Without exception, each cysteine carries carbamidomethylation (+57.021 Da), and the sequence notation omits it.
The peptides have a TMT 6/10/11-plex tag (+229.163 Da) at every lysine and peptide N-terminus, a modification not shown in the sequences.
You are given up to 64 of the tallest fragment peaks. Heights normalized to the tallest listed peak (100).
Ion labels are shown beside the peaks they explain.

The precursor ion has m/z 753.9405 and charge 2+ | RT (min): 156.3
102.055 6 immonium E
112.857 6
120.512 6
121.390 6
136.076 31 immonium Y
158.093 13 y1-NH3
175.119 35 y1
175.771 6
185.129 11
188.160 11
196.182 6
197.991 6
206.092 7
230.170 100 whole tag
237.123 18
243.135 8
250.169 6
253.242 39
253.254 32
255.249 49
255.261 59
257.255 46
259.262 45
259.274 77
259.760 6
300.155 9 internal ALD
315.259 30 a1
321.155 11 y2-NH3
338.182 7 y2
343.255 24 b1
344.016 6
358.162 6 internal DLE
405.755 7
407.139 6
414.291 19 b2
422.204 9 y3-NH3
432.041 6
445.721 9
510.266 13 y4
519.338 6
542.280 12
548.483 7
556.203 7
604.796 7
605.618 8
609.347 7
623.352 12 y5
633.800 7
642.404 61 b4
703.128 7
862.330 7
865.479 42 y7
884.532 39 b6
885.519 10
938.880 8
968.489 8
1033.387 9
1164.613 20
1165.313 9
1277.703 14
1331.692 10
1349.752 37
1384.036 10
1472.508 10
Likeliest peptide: LALDLEIATYR, probability 65%; or LALDIEIATYR, probability 30%

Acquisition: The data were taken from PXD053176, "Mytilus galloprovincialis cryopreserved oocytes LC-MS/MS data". The material is from Mytilus galloprovincialis. Sample conditions: material: oocytes; multiplexed conditions: seawater control, DMSO 1.5 M, ethylene glycol 1.5 M, each cryoprotectant with flash freezing or monitored slow freezing; fraction: 4. Digestion of the proteins employed trypsin. Source instrument: LTQ Orbitrap Elite.